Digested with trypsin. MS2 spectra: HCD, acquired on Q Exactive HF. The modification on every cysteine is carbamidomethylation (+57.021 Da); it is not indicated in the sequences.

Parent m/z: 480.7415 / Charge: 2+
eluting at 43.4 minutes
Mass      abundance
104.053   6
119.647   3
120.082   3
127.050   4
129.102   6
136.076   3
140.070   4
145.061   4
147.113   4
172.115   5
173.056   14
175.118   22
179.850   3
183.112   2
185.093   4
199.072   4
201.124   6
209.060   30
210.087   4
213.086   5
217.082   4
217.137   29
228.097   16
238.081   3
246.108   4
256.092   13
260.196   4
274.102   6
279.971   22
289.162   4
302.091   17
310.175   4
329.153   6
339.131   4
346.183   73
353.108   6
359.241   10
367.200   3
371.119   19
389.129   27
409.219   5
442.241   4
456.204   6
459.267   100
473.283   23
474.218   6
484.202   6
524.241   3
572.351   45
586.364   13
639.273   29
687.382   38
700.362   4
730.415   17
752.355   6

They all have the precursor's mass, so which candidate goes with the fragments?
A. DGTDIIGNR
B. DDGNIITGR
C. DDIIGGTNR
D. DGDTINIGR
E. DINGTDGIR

Answer A: DGTDIIGNR.

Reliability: almost certain
Fragment annotation:
| m/z | ion |
|---|---|
| 175.118 | y1 |
| 289.162 | y2 |
| 346.183 | y3 |
| 459.267 | y4 |
| 572.351 | y5 |
| 687.382 | y6 |
| 173.056 | b2 |
| 274.102 | b3 |
| 389.129 | b4 |
| 329.153 | y3-NH3 |
| 442.241 | y4-NH3 |
| 256.092 | b3-H2O |
| 371.119 | b4-H2O |
| 484.202 | b5-H2O |
| 145.061 | a2 |
| 246.108 | a3 |
| 199.072 | int(TD-H2O) |
| 217.082 | int(TD) |